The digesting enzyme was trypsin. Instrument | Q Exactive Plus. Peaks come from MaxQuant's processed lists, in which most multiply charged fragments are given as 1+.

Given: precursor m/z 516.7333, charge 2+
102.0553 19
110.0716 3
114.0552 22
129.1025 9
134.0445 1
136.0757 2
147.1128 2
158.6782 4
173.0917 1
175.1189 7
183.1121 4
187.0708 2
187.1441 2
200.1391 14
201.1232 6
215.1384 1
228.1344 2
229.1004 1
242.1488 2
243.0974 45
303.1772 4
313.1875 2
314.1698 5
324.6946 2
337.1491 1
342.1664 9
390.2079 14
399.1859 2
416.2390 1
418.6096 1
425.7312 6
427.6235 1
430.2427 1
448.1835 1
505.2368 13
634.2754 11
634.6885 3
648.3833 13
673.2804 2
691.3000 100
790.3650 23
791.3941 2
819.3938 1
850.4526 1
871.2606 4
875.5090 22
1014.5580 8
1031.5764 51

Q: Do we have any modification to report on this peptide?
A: Yes, the following: acetylation on the N-terminus.

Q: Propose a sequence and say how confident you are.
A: {"[+42.0106]-AEVGEDSGAR": "99%"}

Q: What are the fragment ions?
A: y(1) (175.1189), y(3) (303.1772), y(4) (390.2079), y(5) (505.2368), y(6) (634.2754), y(7) (691.3000), y(8) (790.3650), b(1) (114.0552), b(2) (243.0974), b(3) (342.1664), b(4) (399.1859), y(7)-H2O (673.2804), y(7)-H2O 2+ (337.1491), a(3) (314.1698), internal GE (187.0708), E immonium (102.0553)

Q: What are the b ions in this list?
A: b1, b2, b3 and b4.

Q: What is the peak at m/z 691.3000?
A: That's y(7) at m/z 691.3000, in other words the last 7 residues (GEDSGAR), charge 1+.

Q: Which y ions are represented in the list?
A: y1, y3, y4, y5, y6, y7 and y8.